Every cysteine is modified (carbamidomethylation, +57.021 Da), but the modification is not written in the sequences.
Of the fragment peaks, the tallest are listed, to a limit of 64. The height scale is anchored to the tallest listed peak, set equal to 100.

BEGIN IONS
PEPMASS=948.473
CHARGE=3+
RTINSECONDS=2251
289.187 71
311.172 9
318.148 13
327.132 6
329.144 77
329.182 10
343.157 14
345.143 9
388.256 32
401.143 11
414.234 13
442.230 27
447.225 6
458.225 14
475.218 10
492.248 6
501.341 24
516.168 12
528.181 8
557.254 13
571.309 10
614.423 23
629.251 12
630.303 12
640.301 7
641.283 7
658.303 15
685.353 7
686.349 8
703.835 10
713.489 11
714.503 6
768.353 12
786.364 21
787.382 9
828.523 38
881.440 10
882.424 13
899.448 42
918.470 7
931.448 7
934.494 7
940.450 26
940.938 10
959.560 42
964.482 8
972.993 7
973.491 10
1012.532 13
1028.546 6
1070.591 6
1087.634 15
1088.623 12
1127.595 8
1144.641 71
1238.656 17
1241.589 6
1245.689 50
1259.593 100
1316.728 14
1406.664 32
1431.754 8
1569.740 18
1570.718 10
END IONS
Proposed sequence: DVNIDTQILDGGGNDATGQMDVLLVAAK
Est. probability: 99%
Close rivals: none found
Mods: none
Formula: C119H199N33O45S
Cleavages seen: 18 of 27
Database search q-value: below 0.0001
Fragment ions: b3 at 329.144 | y3 at 289.187 | y11 at 1144.641 | y12 at 1245.689 | y9 at 959.560 | b8 at 899.448 | y8 at 828.523 | y4 at 388.256 | b4 at 442.230 | y5 at 501.341 | y6 at 614.423 | b7 at 786.364 | b6 at 658.303 | y13 at 1316.728 | int. IDTQ at 458.225 | a4 at 414.234 | b9 at 1012.532 | b5 at 557.254 | b8-NH3 at 882.424 | b7-H2O at 768.353 | y7 at 713.489 | y20++ iso1 at 973.491 | b8-H2O at 881.440 | int. DTQ at 345.143 | y14 at 1431.754 | y20-NH3++ at 964.482 | b6-H2O at 640.301 | y20++ at 972.993 | b6-NH3 at 641.283 | y10-NH3 at 1070.591 | int. DTQ-H2O at 327.132
Likely co-fragmented peptide: QSLYFPEDMLEEIQR, 2+, precursor 949.45. Ions: b3 at 329.182 | b4 at 492.248 | y7 at 918.470 | y10 at 1259.593 | y11 at 1406.664

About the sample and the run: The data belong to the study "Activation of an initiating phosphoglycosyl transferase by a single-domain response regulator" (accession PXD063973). Sample organism: Myxococcus xanthus DK 1622. Conditions of this sample: strain: DK1622 background; material: cells. Digestion: trypsin. Acquisition details: instrument Orbitrap Exploris 480, fragmentation HCD.